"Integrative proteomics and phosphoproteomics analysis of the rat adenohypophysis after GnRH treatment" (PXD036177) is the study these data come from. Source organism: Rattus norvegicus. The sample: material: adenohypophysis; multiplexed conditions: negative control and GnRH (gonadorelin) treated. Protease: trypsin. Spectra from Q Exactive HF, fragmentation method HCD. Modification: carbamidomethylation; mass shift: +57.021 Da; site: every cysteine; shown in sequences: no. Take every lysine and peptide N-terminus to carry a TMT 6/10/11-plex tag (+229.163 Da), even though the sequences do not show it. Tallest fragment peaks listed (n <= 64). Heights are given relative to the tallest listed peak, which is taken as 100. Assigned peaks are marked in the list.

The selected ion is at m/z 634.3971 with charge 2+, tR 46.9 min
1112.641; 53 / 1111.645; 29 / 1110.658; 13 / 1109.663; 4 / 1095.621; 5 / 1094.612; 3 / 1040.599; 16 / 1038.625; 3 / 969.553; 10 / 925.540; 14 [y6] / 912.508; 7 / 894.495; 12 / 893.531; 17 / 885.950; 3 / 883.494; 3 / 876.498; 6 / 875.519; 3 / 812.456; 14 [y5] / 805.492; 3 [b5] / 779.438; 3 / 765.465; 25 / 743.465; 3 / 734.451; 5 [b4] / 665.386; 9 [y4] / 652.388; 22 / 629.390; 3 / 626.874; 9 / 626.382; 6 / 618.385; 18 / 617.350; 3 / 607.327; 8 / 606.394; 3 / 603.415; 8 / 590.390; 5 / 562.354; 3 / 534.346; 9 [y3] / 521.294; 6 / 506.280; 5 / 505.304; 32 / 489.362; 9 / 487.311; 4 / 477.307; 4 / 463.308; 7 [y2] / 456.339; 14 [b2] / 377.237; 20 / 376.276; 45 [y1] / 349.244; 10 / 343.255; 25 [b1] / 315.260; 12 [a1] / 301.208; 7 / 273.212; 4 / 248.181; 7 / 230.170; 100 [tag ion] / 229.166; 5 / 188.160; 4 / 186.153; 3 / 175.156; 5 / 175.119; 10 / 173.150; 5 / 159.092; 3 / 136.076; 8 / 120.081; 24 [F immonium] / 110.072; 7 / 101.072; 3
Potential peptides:
1) IIFMASK [very strong, 99%]
Modified residues: only the fixed ones; Precursor error: +1.6 ppm; Bonds covered: 6 of 6; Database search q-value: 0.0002; Source protein: FACT complex subunit (Supt16h, D4A4J0); Organism: Rattus norvegicus; Precursor neutral mass: 1266.780 Da; Residues the ladder does not order: none